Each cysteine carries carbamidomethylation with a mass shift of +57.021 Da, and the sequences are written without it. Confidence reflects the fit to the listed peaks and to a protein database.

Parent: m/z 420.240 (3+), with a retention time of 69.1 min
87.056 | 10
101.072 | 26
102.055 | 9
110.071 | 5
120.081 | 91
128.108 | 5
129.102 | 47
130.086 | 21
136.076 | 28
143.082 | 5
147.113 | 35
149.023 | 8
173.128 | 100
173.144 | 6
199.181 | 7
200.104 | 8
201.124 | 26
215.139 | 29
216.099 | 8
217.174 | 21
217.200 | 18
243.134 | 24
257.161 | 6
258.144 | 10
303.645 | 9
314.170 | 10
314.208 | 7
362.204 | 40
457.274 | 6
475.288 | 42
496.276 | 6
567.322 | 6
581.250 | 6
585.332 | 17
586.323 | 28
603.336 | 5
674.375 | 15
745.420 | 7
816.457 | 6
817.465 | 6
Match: SLLEAAAQLSQK 99%
Chemical formula: C54H95N15O19; Monoisotopic mass: 1257.6929 Da; Bond coverage: 7 of 11; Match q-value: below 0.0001; Measured neutral mass: 1257.698 Da
Fragment assignments: imm Q at 101.072 | imm E at 102.055 | y1-H2O at 129.102 | y1-NH3 at 130.086 | int(AA) at 143.082 | y1 at 147.113 | a2 at 173.128 | int(AQ) at 200.104 | b2 at 201.124 | int(LE-CO) at 215.139 | int(SQ) at 216.099 | int(LE) at 243.134 | y2-H2O at 257.161 | y2-NH3 at 258.144 | int(LEA) at 314.170 | b3 at 314.208 | y3 at 362.204 | y4-H2O at 457.274 | y4 at 475.288 | b5-H2O at 496.276 | y5-NH3 at 586.323 | y7 at 745.420 | y8 at 816.457 | y8 iso1 at 817.465

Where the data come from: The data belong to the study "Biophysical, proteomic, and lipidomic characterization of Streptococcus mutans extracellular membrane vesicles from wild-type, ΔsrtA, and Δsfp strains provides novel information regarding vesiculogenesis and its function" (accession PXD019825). Derived from Streptococcus mutans serotype C. Experimental condition: material: cytoplasmic membrane; medium: Terleckyj defined medium; genotype: srtA deletion. The protease here was trypsin. Acquired on Q Exactive HF.